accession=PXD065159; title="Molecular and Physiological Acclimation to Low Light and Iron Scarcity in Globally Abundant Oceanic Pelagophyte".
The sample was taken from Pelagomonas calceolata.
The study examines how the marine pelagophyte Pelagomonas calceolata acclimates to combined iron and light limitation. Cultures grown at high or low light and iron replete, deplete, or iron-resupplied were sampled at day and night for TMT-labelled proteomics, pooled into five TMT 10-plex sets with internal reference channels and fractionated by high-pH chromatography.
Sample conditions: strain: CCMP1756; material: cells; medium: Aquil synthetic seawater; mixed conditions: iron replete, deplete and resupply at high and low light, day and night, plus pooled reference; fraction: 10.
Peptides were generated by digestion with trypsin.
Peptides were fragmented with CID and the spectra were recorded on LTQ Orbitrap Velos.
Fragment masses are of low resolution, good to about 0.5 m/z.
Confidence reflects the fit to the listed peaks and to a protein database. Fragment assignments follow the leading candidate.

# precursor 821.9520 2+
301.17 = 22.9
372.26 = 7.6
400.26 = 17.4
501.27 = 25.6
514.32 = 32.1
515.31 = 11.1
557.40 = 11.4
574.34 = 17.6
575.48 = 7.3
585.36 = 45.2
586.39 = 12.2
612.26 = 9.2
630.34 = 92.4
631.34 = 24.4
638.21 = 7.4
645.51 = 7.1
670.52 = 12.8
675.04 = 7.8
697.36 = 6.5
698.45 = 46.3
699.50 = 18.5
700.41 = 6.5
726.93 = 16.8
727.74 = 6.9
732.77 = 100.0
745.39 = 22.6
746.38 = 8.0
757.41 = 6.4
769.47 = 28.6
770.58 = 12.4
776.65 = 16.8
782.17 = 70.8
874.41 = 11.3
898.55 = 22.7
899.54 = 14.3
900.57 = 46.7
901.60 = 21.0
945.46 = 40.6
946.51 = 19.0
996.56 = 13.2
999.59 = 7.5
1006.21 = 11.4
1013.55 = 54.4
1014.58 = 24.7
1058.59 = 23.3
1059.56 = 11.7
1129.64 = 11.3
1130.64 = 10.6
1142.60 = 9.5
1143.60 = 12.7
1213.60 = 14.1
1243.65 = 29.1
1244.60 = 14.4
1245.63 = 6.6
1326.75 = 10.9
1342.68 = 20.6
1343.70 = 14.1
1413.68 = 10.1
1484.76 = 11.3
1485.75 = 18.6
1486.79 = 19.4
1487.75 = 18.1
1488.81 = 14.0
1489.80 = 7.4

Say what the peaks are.
501.27 (y5); 630.34 (y6 +E); 745.39 (y7 +D); 874.41 (y8 +E); 945.46 (y9 +A); 1058.59 (y10 +L); 1129.64 (y11 +A); 1243.65 (y12 +N); 1342.68 (y13 +V); 301.17 (b1 +[TMT6plex]-A); 400.26 (b2 +V); 514.32 (b3 +N); 585.36 (b4 +A); 698.45 (b5 +L); 769.47 (b6 +A); 898.55 (b7 +E); 1013.55 (b8 +D); 1142.60 (b9 +E); 1213.60 (b10 +A); 1326.75 (b11 +L); 612.26 (y6-H2O); 996.56 (b8-NH3); 372.26 (a2); 557.40 (a4); 670.52 (a5); 515.31 (b3 M+1); 586.39 (b4 M+1); 631.34 (y6 M+1); 699.50 (b5 M+1); 746.38 (y7 M+1); 770.58 (b6 M+1); 899.54 (b7 M+1); 946.51 (y9 M+1); 1014.58 (b8 M+1); 1059.56 (y10 M+1); 1244.60 (y12 M+1); 1343.70 (y13 M+1)

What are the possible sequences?
1. [TMT6plex]-AVNALAEDEALAAR (secure)

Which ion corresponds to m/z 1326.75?
m/z 1326.75 is identified as b11, representing the first 11 residues (AVNALAEDEAL), charge 1+.